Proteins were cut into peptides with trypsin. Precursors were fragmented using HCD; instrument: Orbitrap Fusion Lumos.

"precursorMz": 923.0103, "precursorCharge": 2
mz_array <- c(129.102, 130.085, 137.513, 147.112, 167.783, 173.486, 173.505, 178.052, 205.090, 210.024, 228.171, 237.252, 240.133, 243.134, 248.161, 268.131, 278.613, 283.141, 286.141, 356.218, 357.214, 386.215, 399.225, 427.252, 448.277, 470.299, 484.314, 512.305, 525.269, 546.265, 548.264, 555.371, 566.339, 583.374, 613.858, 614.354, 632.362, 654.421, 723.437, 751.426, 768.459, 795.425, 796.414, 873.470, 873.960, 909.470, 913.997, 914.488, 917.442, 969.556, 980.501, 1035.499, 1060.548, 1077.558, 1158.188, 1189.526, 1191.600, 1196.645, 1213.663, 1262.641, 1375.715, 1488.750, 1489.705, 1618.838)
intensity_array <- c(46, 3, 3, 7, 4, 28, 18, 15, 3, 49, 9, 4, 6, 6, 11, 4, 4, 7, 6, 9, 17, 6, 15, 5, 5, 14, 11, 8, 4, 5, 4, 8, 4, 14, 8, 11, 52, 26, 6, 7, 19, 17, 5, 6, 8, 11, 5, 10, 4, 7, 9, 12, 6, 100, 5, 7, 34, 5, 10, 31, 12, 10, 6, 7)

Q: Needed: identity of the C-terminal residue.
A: K, lysine.

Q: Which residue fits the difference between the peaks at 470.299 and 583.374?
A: The gap is 113.075, which matches leucine or isoleucine (L/I), residue mass 113.084.

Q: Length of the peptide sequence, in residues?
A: The peptide has 17 residues.

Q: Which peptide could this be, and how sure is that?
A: VKELLANPANYPSTVTK (prob. 99%)

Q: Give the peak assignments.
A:
* 129.102 = y1-H2O
* 130.085 = y1-NH3
* 147.112 = y1
* 228.171 = b2
* 243.134 = int. EL
* 248.161 = y2
* 268.131 = int. PST-H2O
* 283.141 = int. ANP
* 286.141 = int. PST
* 356.218 = int. ELL
* 357.214 = b3
* 427.252 = int. ELLA
* 448.277 = y4
* 470.299 = b4
* 484.314 = int. KELL
* 583.374 = b5
* 614.354 = y6-H2O
* 632.362 = y6
* 654.421 = b6
* 751.426 = b7-NH3
* 768.459 = b7
* 795.425 = y7
* 873.470 = y16++
* 909.470 = y8
* 913.997 = p-H2O++
* 914.488 = p-NH3++
* 980.501 = y9
* 1077.558 = y10
* 1191.600 = y11
* 1196.645 = b11-NH3
* 1213.663 = b11
* 1262.641 = y12
* 1375.715 = y13

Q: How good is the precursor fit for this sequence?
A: The calculated m/z is 923.0095, so the error is +0.9 ppm.

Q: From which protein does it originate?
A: Resistin-like alpha (Retnla, Q9EP95), residues 35 to 51 (shared; other genes: 1).